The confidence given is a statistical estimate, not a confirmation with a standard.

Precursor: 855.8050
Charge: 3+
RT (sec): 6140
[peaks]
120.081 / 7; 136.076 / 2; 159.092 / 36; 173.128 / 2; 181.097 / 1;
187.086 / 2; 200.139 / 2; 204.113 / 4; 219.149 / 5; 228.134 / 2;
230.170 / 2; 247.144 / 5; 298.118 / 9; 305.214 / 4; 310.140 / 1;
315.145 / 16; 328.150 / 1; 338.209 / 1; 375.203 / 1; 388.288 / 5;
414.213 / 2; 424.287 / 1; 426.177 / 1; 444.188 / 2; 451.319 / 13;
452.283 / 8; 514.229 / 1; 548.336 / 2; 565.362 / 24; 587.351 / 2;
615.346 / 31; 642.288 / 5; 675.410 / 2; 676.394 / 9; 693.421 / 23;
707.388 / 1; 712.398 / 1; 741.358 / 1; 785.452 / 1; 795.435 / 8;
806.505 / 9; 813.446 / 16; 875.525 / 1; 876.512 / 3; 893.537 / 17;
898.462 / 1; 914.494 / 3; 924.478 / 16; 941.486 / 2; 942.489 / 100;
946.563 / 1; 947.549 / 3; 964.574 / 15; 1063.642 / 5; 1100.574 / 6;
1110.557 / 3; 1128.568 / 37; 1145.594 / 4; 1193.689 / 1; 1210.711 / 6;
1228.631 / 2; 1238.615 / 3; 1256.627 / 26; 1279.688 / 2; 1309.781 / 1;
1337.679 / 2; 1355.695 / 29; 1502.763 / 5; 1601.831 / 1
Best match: (+304.21)-FYPTEWQVFVASLQNK(+304.21) - 0.99
Molecular formula: C110[13C]14H183N23[15N]4O31
Error: +0.3 ppm
Share of listed intensity explained: 94%
Source protein: Nucleolar protein 16 (Nop16, Q1RP77)
Position in protein: 158-173
Species: Rattus norvegicus
Stretches of unproven order: none
Fragment assignments: F immonium (120.081), Y immonium (136.076), W immonium (159.092), internal-QV-CO (200.139), internal-VF-CO (219.149), internal-QV (228.134), internal-VF (247.144), whole tag (305.214), internal-PTE-H2O (310.140), internal-WQ (315.145), internal-PTE (328.150), internal-QVF (375.203), internal-WQV (414.213), a(1) (424.287), internal-EWQ-H2O (426.177), internal-EWQ (444.188), y(1) (451.319), b(1) (452.283), internal-PTEW (514.229), y(2)-NH3 (548.336), y(2) (565.362), a(2) (587.351), b(2) (615.346), internal-PTEWQ (642.288), y(3)-H2O (675.410), y(3)-NH3 (676.394), y(3) (693.421), b(3) (712.398), internal-PTEWQV (741.358), a(4) (785.452), b(4)-H2O (795.435), y(4) (806.505), b(4) (813.446), y(5)-H2O (875.525), y(5)-NH3 (876.512), y(5) (893.537), a(5) (914.494), b(5)-H2O (924.478), b(5) (942.489), y(6)-H2O (946.563), y(6)-NH3 (947.549), y(6) (964.574), y(7) (1063.642), a(6) (1100.574), b(6)-H2O (1110.557), b(6) (1128.568), y(8)-NH3 (1193.689), y(8) (1210.711), a(7) (1228.631), b(7)-H2O (1238.615), b(7) (1256.627), y(9) (1309.781), b(8)-H2O (1337.679), b(8) (1355.695), b(9) (1502.763), b(10) (1601.831)

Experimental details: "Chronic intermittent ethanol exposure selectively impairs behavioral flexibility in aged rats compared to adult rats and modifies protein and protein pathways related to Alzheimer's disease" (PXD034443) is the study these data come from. Organism of origin: Rattus norvegicus. Sample details: material: hippocampus; time: young adult (8 weeks old at start); tmt mix: ethanol gavage and water gavage rats; fraction: 21. Proteolysis: trypsin. For these measurements the instrument was Q Exactive HF.